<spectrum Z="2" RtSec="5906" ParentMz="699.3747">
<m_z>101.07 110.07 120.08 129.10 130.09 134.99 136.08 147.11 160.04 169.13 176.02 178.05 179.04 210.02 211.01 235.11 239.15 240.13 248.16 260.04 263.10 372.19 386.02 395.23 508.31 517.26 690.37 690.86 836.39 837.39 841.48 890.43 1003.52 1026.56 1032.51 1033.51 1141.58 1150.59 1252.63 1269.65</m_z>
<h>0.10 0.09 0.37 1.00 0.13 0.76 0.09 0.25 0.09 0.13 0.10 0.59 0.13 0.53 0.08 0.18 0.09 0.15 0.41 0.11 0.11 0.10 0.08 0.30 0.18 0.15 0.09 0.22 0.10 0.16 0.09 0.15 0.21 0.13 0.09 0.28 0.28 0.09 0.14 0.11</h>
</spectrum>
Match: EFKEREAIFTK
ID confidence: firm, 99%
Modifications: none | Formula: C64H100N16O19 | Theoretical neutral mass: 1396.7351 Da | Mass error: -0.2 ppm | Matched intensity: 39% | Bond coverage: 4 of 10 | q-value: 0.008 | Protein match: GTPase IMAP family member 4 (Gimap4, Q99JY3) | Residues: 282-292 | Measured neutral mass: 1396.735 Da
Peak assignments: 120.08 Imm-F | 129.10 y1-H2O+ | 130.09 y1-NH3+ | 147.11 y1+ | 248.16 y2+ | 395.23 y3+ | 508.31 y4+ | 690.86 precursor-NH3++ | 890.43 b7+ | 1003.52 b8+ | 1150.59 b9+

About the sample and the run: The study covers Homo sapiens and Mus musculus. Proteins were subjected to digestion with trypsin. For these measurements the instrument was Q Exactive.